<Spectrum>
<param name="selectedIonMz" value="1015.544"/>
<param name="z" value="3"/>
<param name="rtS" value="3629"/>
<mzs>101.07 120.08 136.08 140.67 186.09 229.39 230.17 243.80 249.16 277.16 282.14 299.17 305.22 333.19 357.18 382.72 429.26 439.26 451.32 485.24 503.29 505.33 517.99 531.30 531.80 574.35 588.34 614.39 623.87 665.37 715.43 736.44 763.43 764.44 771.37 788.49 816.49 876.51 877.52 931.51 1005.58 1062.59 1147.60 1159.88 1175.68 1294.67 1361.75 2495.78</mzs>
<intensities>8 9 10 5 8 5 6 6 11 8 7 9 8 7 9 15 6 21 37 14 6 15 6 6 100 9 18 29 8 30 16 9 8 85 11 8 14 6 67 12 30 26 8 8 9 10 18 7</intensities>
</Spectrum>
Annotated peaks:
  451.32 y1 +K[TMTpro]
  614.39 y2 +Y
  715.43 y3 +T
  816.49 y4 +T
  931.51 y5 +D
  1294.67 y8 +FSE
  505.33 b2 +[TMTpro]-SL
  665.37 b3 +C[Carbamidomethyl]
  764.44 b4 +V
  877.52 b5 +I
  1005.58 b6 +Q
  1062.59 b7 +G
  1175.68 b8 +L
  1361.75 b10 +AD
  736.44 a4
  186.09 internal-QG
  249.16 internal-IY-CO
  277.16 internal-IY
  299.17 internal-IQG
  357.18 internal-GLAD
  101.07 immonium Q
  120.08 immonium F
  136.08 immonium Y
  305.22 whole tag
Call: [TMTpro]-SLC[Carbamidomethyl]VIQGLADIYIFSEDTTYK[TMTpro]
How sure: high
Elemental formula: C126[13C]14H220N26[15N]4O42S | Monoisotopic mass: 3043.6073 Da | Matched intensity: 62% | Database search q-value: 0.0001 | Species: Mus musculus

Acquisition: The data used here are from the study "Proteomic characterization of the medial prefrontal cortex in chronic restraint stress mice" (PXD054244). The biological material was derived from Mus musculus. Recorded for this sample: material: medial prefrontal cortex. Protease used: trypsin. The instrument was Orbitrap Fusion Lumos.